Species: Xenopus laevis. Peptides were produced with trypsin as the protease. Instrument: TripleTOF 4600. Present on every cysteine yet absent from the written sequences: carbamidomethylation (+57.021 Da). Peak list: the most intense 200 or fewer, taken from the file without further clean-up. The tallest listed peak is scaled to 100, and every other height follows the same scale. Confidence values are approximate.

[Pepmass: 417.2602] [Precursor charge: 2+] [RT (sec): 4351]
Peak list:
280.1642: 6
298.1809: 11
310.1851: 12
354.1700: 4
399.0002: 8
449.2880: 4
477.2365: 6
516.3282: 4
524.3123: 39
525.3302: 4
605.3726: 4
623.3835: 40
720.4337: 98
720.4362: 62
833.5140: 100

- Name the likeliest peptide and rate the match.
  1. LPVTLYK (98%)

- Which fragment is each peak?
  524.3123: y4, 605.3726: y5-H2O, 623.3835: y5, 720.4337: y6, 833.5140: precursor